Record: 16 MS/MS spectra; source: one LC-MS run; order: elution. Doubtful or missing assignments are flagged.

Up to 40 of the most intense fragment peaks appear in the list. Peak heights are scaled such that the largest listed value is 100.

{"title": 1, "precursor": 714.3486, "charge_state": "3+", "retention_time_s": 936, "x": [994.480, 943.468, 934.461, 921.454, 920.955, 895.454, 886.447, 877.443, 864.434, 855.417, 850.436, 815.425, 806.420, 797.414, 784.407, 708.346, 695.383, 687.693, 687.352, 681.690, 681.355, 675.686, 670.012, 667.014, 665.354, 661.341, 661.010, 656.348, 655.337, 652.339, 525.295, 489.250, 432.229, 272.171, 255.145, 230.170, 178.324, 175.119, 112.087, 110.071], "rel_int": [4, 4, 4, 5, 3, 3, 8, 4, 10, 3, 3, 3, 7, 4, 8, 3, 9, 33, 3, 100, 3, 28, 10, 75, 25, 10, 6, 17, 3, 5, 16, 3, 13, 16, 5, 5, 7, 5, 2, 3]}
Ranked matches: {"[TMT6plex]-SN[Deamidated]GPTHT[Phospho]SPTRPTPQPR": "good, 85%"}
Ion assignments:
110.071  imm. H
112.087  imm. R-17
175.119  y1
230.170  whole tag
255.145  y2-17
272.171  y2
432.229  b2
489.250  b3
525.295  y9^2
681.690  prec-98^3
687.352  b5
695.383  y6
708.346  prec-18^3
806.420  y15-98^2
886.447  b15-98^2
994.480  b8-98

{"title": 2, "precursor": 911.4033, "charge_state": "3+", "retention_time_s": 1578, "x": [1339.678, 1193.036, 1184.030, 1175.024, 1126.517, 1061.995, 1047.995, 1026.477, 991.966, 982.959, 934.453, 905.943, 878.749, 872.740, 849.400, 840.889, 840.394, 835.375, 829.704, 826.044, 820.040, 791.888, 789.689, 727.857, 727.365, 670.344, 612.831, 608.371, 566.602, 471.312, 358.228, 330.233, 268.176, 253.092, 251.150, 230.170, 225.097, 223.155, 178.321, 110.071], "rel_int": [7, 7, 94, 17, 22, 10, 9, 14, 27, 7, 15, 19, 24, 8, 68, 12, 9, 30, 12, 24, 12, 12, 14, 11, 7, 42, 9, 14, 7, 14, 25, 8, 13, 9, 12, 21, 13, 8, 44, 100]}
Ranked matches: {"[TMT6plex]-QLHGHREHDNEDLGDS[Phospho]AENHL": "firm, 99%"}
Ion assignments:
110.071  imm. H
225.097  int. HD-28
230.170  whole tag
251.150  y2-18
253.092  int. HD
330.233  a1
358.228  b1
471.312  b2
608.371  b3
612.831  b8^2
670.344  b9^2
727.365  b10^2
791.888  b11^2
840.394  b12-18^2
840.889  b12-17^2
849.400  b12^2
878.749  prec-98^3
905.943  b13^2
934.453  b14^2
982.959  b15-18^2
991.966  b15^2
1026.477  b16-98^2
1061.995  b17-98^2
1126.517  b18-98^2
1339.678  b9

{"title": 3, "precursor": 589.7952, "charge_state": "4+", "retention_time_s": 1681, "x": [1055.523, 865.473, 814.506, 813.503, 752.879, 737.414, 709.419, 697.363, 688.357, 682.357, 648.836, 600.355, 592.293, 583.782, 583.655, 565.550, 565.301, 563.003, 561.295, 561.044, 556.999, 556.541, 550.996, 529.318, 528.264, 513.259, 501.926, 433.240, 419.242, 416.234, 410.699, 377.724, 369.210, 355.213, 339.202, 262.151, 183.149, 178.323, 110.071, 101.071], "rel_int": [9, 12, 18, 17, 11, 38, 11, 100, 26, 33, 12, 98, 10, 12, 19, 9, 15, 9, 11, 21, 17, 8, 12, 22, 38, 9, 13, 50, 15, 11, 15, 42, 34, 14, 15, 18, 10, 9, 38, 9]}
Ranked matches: {"[TMT6plex]-GEIAHQPLQPTGPSS[Phospho]RESR": "speculative, 35%", "[TMT6plex]-GEIAHQPLQPTGPS[Phospho]SRESR": "speculative, 35%", "[TMT6plex]-GEIAHQPLQPT[Phospho]GPSSRESR": "speculative, 20%"}
Ion assignments (first sequence):
101.071  imm. Q
110.071  imm. H
262.151  y2
339.202  int. QPL
369.210  b5^2
416.234  b2
433.240  b6^2
528.264  y10-98^2
529.318  b3
565.301  prec-98^4
565.550  prec-98^4 M+1
592.293  y11-98^2
600.355  b4
648.836  y12-98^2
697.363  y13-98^2
709.419  a5
737.414  b5
865.473  b6
1055.523  y10-98

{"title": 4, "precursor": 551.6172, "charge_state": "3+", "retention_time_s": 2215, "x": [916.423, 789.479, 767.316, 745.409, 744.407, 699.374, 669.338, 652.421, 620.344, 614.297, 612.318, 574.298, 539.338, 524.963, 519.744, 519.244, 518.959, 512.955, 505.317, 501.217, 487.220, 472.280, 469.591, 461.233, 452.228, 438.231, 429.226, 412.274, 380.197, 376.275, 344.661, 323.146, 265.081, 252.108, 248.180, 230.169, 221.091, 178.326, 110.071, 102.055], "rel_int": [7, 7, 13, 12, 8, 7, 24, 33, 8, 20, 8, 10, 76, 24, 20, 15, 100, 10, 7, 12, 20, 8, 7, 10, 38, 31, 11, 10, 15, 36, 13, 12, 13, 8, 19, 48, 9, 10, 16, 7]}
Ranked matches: {"[TMT6plex]-PS[Phospho]SEGPHIYK[TMT6plex]": "tentative, 55%", "[TMT6plex]-PSS[Phospho]EGPHIYK[TMT6plex]": "tentative, 40%"}
Ion assignments (first sequence):
102.055  imm. E
110.071  imm. H
230.169  whole tag
376.275  y1
452.228  b7-98^2
472.280  y6^2
501.217  b7^2
518.959  prec-98^3
539.338  y2
612.318  b4-98
652.421  y3
669.338  b5-98
767.316  b5
789.479  y4

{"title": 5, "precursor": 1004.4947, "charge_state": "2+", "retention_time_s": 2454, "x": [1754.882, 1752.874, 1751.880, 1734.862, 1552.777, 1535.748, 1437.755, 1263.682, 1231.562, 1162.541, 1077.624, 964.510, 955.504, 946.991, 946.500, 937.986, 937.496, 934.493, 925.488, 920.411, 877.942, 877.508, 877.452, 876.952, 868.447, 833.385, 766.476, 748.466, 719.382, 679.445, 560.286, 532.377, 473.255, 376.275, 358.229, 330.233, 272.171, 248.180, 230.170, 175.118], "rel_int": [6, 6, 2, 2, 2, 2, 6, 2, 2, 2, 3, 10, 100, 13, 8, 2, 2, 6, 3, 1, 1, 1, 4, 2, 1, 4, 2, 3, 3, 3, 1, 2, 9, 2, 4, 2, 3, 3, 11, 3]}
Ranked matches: {"[TMT6plex]-QDSSGQ[Deamidated]S[Phospho]LESFK[TMT6plex]R": "good, 90%"}
Ion assignments:
175.118  y1
230.170  whole tag
330.233  a1
358.229  b1
473.255  b2
532.377  y2
560.286  b3
679.445  y3
719.382  y11-98^2
748.466  y4-18
766.476  y4
833.385  b6
868.447  b12-98^2
877.508  y5-18
955.504  prec-98^2
1077.624  y7-98
1231.562  b10-98
1263.682  y9-98
1437.755  y11-98
1552.777  y12-98

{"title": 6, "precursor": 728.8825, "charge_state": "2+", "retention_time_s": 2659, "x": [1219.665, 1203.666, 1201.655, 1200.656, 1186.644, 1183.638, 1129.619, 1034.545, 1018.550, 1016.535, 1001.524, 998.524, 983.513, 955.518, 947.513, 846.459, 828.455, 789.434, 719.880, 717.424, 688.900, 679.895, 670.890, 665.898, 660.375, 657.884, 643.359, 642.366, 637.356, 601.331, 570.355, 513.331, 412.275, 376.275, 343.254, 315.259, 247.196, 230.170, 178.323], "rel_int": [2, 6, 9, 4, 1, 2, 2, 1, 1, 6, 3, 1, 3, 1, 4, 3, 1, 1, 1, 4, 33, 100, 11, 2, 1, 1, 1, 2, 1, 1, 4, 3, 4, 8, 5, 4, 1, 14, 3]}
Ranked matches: {"[TMT6plex]-IS[Phospho]TEFGHK[TMT6plex]": "firm, 99%"}
Ion assignments:
230.170  whole tag
315.259  a1
343.254  b1
376.275  y1
412.275  b2-98
513.331  y2
570.355  y3
642.366  b4-98
679.895  prec-98^2
717.424  y4
719.880  prec-18^2
789.434  b5-98
828.455  y5-18
846.459  y5
947.513  y6
983.513  b7-98
1016.535  y7-98

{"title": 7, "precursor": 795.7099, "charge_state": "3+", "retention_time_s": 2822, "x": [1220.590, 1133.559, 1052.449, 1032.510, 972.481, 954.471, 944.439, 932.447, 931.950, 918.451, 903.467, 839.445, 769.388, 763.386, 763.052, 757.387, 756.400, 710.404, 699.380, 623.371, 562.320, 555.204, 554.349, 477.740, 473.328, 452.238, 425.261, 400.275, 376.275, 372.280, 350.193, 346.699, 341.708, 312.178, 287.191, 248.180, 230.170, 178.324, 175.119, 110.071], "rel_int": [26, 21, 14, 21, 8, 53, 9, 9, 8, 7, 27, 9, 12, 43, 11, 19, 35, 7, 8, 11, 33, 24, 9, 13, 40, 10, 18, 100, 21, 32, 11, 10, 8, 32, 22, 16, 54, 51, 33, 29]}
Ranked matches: {"[TMT6plex]-GIPGS[Phospho]SEDLSTEFGHHIHR": "tentative, 60%", "[TMT6plex]-GIPGSS[Phospho]EDLSTEFGHHIHR": "tentative, 40%"}
Ion assignments (first sequence):
110.071  imm. H
175.119  y1
230.170  whole tag
287.191  b1
312.178  y2
350.193  y5^2
372.280  a2
400.275  b2
425.261  y3
452.238  y7^2
554.349  b4
562.320  y4
623.371  b5-98
699.380  y5
710.404  b6-98
756.400  y6
763.052  prec-98^3
839.445  b7-98
903.467  y7
931.950  b16-98^2
932.447  b16-98^2 M+1
944.439  y17-98^2
954.471  b8-98
1032.510  y8
1052.449  b8
1133.559  y9
1220.590  y10

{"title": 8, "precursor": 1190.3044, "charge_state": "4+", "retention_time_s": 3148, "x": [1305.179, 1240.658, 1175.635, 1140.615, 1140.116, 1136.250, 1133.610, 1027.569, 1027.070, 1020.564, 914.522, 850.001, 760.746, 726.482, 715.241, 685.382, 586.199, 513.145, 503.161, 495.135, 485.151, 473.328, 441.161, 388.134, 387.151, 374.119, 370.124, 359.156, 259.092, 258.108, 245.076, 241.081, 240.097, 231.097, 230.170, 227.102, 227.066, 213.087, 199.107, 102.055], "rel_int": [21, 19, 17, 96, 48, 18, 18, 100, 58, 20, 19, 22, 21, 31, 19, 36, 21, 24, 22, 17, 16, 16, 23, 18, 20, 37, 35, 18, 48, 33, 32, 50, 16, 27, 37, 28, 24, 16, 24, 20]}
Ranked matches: {"[TMT6plex]-QVEEQY[Phospho]EEEEEAQEEEVQEEEEVQEEEK[TMT6plex]PRPK[TMT6plex]": "tentative, 60%"}
Ion assignments:
102.055  imm. E
230.170  whole tag
473.328  y2
726.482  y4

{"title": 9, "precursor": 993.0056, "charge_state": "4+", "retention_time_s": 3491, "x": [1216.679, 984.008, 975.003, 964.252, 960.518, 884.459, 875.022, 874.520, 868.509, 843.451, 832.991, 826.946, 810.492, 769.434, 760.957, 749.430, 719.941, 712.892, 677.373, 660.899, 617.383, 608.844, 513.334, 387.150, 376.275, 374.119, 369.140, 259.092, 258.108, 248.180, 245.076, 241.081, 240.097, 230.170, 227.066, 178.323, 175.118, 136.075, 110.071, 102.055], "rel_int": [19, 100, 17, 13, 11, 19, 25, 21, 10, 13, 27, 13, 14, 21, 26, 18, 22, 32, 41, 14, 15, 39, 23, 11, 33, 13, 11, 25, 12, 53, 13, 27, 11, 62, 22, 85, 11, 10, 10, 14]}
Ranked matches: {"[TMT6plex]-TTSK[TMT6plex]PFISVTVQSSTESAQDTY[Phospho]LDSQDHK[TMT6plex] selected as M+1": "tentative, 60%", "[TMT6plex]-TTSK[TMT6plex]PFISVTVQSSTES[Phospho]AQDTYLDSQDHK[TMT6plex] selected as M+1": "speculative, 5%", "[TMT6plex]-TTSK[TMT6plex]PFISVTVQSS[Phospho]TESAQDTYLDSQDHK[TMT6plex] selected as M+1": "speculative, 5%"}
Ion assignments (first sequence):
102.055  imm. E
110.071  imm. H
136.075  imm. Y
230.170  whole tag
376.275  y1
513.334  y2
617.383  b7^2
660.899  b8^2
760.957  b10^2
810.492  b11^2
843.451  y5
874.520  b12^2
875.022  b12^2 M+1

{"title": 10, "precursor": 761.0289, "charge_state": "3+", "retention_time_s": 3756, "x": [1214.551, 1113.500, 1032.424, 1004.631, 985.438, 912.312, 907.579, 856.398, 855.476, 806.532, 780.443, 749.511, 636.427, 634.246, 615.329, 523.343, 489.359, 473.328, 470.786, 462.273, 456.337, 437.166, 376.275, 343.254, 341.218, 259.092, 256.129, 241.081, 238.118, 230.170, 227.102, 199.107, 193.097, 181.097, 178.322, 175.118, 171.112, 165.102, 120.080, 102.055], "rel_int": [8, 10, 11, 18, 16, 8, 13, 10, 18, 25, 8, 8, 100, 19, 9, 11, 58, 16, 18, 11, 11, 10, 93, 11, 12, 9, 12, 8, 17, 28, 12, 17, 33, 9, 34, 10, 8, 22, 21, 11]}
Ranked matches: {"[TMT6plex]-ILSNES[Phospho]LTQEN[Deamidated]QYFQR selected as M+1": "speculative, 15%", "[TMT6plex]-ILSNES[Phospho]LTQENQYFQ[Deamidated]R selected as M+1": "speculative, 10%", "[TMT6plex]-ILSNES[Phospho]LTQENQ[Deamidated]YFQR selected as M+1": "speculative, 5%"}
Ion assignments (first sequence):
102.055  imm. E
120.080  imm. F
175.118  y1
230.170  whole tag
343.254  b1
456.337  b2
855.476  b6-98
856.398  y6
985.438  y7
1113.500  y8
1214.551  y9

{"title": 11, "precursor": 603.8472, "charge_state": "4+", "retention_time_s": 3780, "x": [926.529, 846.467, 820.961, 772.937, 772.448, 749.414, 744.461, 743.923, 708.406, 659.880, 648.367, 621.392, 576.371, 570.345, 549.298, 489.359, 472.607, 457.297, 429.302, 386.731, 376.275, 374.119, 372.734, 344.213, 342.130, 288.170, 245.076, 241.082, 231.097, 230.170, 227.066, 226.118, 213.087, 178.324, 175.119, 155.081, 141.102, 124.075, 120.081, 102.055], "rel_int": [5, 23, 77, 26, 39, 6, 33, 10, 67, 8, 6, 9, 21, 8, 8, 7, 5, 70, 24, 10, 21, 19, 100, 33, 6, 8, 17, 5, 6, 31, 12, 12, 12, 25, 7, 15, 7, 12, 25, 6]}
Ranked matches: {"[TMT6plex]-NLFS[Dehydrated]VPGAPDK[TMT6plex]PTVSSVTR": "good, 85%"}
Ion assignments:
120.081  imm. F
155.081  int. PG
175.119  y1
213.087  int. PD
226.118  int. PGA
230.170  whole tag
344.213  b1
429.302  a2
457.297  b2
472.607  y11^3
549.298  y5
570.345  int. PDK[TMT6plex]
576.371  a3
648.367  y6
659.880  y10^2
708.406  y11^2
743.923  y12^2
744.461  a5
749.414  y7
772.448  b5
820.961  y14^2
846.467  y8
926.529  b7

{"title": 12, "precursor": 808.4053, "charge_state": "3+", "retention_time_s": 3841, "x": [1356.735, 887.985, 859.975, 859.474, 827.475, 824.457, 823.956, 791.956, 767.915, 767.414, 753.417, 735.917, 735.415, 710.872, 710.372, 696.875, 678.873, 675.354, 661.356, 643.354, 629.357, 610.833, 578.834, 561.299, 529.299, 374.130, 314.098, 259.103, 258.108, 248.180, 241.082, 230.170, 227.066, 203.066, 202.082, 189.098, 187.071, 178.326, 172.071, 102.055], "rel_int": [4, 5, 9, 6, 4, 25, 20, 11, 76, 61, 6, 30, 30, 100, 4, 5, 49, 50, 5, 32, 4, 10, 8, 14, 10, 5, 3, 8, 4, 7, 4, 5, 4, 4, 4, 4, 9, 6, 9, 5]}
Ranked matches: {"[TMT6plex]-M[Oxidation]K[TMT6plex]EEEVEALLAGQEDSNG": "good, 90%"}
Ion assignments:
102.055  imm. E
172.071  y2-18
202.082  int. SN
203.066  int. DS
230.170  whole tag
258.108  int. QE
259.103  y3-18
374.130  y4-18
561.299  b5^2
610.833  b6^2
675.354  b7^2
710.872  b8^2
767.414  b9^2
767.915  b9^2 M+1
823.956  b10^2
824.457  b10^2 M+1
859.474  b11^2
859.975  b11^2 M+1
887.985  b12^2
1356.735  b8-64

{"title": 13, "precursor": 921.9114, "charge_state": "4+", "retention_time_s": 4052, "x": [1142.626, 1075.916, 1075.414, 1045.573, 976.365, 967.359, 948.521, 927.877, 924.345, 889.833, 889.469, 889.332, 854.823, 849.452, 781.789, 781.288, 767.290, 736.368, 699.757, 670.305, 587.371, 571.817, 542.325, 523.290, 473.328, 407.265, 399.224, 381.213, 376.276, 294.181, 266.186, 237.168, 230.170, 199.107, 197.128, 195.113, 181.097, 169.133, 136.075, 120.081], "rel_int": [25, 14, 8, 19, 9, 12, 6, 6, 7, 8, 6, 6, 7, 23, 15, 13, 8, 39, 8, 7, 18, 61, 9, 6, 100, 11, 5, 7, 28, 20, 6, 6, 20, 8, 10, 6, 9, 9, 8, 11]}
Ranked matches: {"[TMT6plex]-RSSM[Oxidation]SSC[Methylthio]GS[Phospho]SGYFSSSPTLSSSPPVLC[Methylthio]NPK[TMT6plex] selected as M+1": "speculative, 20%", "[TMT6plex]-RSSM[Oxidation]SSC[Methylthio]GSS[Phospho]GYFSSSPTLSSSPPVLC[Methylthio]NPK[TMT6plex] selected as M+1": "speculative, 15%", "[TMT6plex]-RSS[Phospho]M[Oxidation]SSC[Methylthio]GSSGYFSSSPTLSSSPPVLC[Methylthio]NPK[TMT6plex] selected as M+1": "speculative, 15%", "[TMT6plex]-RSSM[Oxidation]SS[Phospho]C[Methylthio]GSSGYFSSSPTLSSSPPVLC[Methylthio]NPK[TMT6plex] selected as M+1": "speculative, 10%"}
Ion assignments (first sequence):
120.081  imm. F
136.075  imm. Y
169.133  int. PV-28
181.097  int. PT-18
195.113  int. PP
197.128  int. PV
199.107  int. PT
230.170  whole tag
237.168  y2^2
294.181  int. PPV
376.276  y1
381.213  int. SPPV
399.224  int. SPTL
407.265  int. PPVL
473.328  y2
523.290  y7^2
542.325  b3-18
571.817  y8^2
587.371  y3
670.305  int. PPVLC[Methylthio]N
699.757  b11^2
736.368  y4
781.288  b12^2
781.789  b12^2 M+1
849.452  y5
854.823  b13^2
889.332  b14-18^2
889.833  b14-17^2
948.521  y6
976.365  b16-18^2
1045.573  y7
1075.414  b18-18^2
1075.916  b18-17^2
1142.626  y8

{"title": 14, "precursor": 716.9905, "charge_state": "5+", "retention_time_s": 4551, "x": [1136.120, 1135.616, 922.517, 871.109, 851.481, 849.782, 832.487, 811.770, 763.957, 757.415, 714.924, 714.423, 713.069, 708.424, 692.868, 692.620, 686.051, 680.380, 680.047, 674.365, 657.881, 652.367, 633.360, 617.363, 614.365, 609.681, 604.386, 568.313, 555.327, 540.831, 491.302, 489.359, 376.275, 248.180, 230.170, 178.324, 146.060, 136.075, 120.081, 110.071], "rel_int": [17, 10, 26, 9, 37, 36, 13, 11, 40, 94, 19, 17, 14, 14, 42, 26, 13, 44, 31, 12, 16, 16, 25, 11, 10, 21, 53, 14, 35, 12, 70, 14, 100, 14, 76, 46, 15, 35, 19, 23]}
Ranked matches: {"[TMT6plex]-GK[TMT6plex]VEAHFSLVHYAGTVDYN[Deamidated]IAGWLDK[TMT6plex] selected as M+2": "tentative, 60%", "[TMT6plex]-GK[TMT6plex]VEAHFSLVHYAGTVDYNIAGWLDK[TMT6plex] selected as M+3": "speculative, 30%"}
Ion assignments (first sequence):
110.071  imm. H
120.081  imm. F
136.075  imm. Y
230.170  whole tag
376.275  y1
491.302  y2
540.831  b6^2
555.327  b11^3
604.386  y3
609.681  b12^3
614.365  b7^2
633.360  b13^3
652.367  b14^3
657.881  b8^2
686.051  b15^3
714.423  b9^2
714.924  b9^2 M+1
757.415  b17^3
763.957  b10^2
811.770  b18^3
832.487  b11^2
1135.616  b17^2
1136.120  b17^2 M+1

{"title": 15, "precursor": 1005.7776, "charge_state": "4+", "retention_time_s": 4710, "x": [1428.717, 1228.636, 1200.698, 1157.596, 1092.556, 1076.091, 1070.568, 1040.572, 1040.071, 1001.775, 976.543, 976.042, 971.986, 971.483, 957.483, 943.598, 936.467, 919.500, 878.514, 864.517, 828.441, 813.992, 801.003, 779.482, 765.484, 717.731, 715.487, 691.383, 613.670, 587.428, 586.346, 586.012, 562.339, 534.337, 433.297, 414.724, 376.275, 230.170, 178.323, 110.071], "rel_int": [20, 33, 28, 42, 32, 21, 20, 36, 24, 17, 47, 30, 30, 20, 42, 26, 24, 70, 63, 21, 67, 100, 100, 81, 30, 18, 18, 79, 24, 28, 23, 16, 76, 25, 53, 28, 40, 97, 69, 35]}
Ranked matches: {"[TMT6plex]-K[TMT6plex]QVEQEK[TMT6plex]C[Trioxidation]ELQAALEEAEASLEHEEGK[TMT6plex]": "tentative, 45%", "[TMT6plex]-K[TMT6plex]QVEQEK[TMT6plex]C[Trioxidation]EIQAALEEAEASLEHEEGK[TMT6plex]": "tentative, 45%"}
Ion assignments (first sequence):
110.071  imm. H
230.170  whole tag
376.275  y1
414.724  y5^2
433.297  y2
562.339  y3
587.428  b1
691.383  y4
715.487  b2
779.482  b7^2
828.441  y5
919.500  b9^2
943.598  b4
957.483  y6
971.483  y16^2
971.986  y16^2 M+1
976.042  b10^2
976.543  b10^2 M+1
1040.071  b11^2
1040.572  b11^2 M+1
1070.568  y7
1157.596  y8
1200.698  b6
1228.636  y9
1428.717  y11

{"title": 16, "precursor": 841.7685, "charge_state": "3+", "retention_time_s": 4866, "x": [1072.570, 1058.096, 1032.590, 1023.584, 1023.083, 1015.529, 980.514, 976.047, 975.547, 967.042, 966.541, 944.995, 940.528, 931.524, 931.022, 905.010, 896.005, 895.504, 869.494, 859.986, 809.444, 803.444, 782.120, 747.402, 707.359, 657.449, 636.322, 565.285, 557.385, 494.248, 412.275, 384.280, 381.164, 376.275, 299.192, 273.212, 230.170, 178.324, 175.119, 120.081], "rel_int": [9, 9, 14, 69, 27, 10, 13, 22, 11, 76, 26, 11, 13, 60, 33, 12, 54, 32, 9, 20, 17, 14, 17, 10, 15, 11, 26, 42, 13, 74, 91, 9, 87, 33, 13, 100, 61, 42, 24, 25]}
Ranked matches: {"[TMT6plex]-C[Methylthio]LAAALIVLTESGRS[Phospho]AHQVAR selected as M+2": "tentative, 45%", "[TMT6plex]-C[Methylthio]LAAALIVLTES[Phospho]GRSAHQVAR selected as M+2": "speculative, 30%", "[TMT6plex]-C[Methylthio]LAAALIVLT[Phospho]ESGRSAHQVAR selected as M+2": "speculative, 15%"}
Ion assignments (first sequence):
175.119  y1
230.170  whole tag
803.444  y15-98^2
859.986  y16-98^2
895.504  y17-98^2
896.005  y17-98^2 M+1
931.022  y18-98^2
931.524  b7
966.541  y19-98^2
967.042  y19-98^2 M+1
1015.529  y19^2
1023.083  y20-98^2
1023.584  y20-98^2 M+1

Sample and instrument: The sample derives from Mus musculus. The digest was prepared with trypsin. The mass spectrometer used for acquisition was Orbitrap Fusion Lumos.